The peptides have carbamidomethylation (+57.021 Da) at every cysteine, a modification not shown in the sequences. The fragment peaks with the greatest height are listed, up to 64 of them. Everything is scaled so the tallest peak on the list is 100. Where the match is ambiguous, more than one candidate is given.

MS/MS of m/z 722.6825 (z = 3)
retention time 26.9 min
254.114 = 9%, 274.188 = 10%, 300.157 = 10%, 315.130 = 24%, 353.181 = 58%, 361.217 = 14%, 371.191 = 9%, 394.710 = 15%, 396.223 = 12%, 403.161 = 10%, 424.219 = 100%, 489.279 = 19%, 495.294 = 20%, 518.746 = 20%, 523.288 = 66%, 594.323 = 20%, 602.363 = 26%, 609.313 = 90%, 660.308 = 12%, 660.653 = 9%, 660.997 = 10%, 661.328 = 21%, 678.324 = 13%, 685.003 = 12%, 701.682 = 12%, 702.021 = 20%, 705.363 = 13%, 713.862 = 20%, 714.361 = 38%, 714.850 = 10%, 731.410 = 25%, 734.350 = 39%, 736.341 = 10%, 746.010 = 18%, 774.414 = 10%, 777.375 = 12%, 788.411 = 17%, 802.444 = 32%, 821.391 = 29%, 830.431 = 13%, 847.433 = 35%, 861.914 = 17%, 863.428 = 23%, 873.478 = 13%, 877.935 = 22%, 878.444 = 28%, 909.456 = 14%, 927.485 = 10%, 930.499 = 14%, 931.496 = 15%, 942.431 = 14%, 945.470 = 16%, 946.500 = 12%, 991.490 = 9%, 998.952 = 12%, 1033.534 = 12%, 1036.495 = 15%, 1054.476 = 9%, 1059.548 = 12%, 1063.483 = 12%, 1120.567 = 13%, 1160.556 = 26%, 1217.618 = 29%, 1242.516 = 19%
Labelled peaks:
y2 274.188
y3 361.217
y4 489.279
y5 602.363
y6 731.410
b8 777.375
y7 802.444
y8 873.478
y11 1160.556
Possible identities:
1. DAFGSSLVTQGDDAAEIQSVR (prob. 45%)
2. DAFGSSLVTQGDDAAELQSVR (prob. 45%)
Probable second peptide in the scan: QAWEGVLNSAVDR (2+), giving y6 661.328, y7 774.414, y9 930.499, y10 1059.548

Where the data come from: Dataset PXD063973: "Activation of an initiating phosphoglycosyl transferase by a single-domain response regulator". Sample from Myxococcus xanthus DK 1622. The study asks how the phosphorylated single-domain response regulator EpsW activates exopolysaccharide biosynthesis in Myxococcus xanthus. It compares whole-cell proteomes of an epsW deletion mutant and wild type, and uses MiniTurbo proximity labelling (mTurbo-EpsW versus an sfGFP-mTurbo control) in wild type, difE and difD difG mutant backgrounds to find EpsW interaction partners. The sample: strain: DK1622 background; material: cells. The protease here was trypsin. Acquired on Orbitrap Exploris 480 with HCD.